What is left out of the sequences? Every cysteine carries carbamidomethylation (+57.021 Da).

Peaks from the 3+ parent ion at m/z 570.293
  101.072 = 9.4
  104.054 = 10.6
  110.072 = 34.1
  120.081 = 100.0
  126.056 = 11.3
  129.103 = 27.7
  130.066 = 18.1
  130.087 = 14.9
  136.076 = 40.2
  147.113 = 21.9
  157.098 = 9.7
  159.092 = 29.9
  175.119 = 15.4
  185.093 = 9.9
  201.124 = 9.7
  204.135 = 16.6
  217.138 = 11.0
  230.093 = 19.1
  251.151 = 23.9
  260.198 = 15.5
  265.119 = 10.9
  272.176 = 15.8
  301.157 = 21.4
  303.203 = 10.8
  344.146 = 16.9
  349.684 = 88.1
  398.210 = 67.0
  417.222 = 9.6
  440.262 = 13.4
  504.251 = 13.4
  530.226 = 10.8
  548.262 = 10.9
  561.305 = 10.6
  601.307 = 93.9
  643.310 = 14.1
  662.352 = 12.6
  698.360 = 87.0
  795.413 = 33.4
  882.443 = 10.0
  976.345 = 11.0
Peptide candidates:
1. WLDDLLASPPPSGGGAR - very high
Mods: none; Elemental formula: C76H117N21O24; Taxon: Homo sapiens; Observed mass: 1707.857 Da; Stretches of unproven order: W1-D4, L6-A7, G13-A16
Peak labels: 175.119 y1 +R, 417.222 y5, 504.251 y6 +S, 601.307 y7 +P, 301.157 y7²⁺, 698.360 y8 +P, 349.684 y8²⁺, 795.413 y9 +P, 398.210 y9²⁺, 882.443 y10 +S, 530.226 b4, 643.310 b5 +L, 272.176 a2, 157.098 internal SP-CO, 185.093 internal SP, 344.146 internal LDD, 159.092 W immonium

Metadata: Taxonomy: Homo sapiens. The sample: material: bladder tissue; method: LC-MS/MS, Q Exactive HF. Proteins were cut into peptides with trypsin. Precursors were fragmented using HCD.